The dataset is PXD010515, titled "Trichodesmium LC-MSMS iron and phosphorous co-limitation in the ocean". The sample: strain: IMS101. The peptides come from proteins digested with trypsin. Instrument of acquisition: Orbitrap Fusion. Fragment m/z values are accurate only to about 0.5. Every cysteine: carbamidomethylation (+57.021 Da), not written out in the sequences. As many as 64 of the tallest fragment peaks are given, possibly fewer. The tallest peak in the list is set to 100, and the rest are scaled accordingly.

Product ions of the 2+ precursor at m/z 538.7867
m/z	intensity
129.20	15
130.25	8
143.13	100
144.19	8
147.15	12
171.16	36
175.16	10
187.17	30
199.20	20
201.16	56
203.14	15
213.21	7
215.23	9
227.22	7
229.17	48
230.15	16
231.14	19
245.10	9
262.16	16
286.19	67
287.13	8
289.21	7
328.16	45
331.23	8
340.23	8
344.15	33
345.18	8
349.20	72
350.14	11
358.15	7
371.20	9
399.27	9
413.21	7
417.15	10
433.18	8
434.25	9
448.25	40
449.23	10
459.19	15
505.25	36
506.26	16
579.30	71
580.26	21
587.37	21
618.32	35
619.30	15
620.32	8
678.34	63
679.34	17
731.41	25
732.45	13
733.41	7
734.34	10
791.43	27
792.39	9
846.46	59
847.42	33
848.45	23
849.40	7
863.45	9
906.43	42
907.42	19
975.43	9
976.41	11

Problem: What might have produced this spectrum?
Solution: GLDLVMVSDK
Chance of being right: 99%

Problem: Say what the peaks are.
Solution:
143.13 → a2
349.20 → y3
579.30 → y5
286.19 → b3
678.34 → y6
906.43 → y8
448.25 → y4
171.16 → b2
791.43 → y7
580.26 → y5 isotope
907.42 → y8 isotope
679.34 → y6 isotope
262.16 → y2
129.20 → y1-H2O
147.15 → y1
350.14 → y3 isotope
449.23 → y4 isotope
245.10 → y2-NH3
792.39 → y7 isotope
371.20 → a4
399.27 → b4

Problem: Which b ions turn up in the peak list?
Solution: b2, b3 and b4.

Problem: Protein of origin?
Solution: Translation initiation factor IF-3 (infC, Q117J9), residues 49 to 58.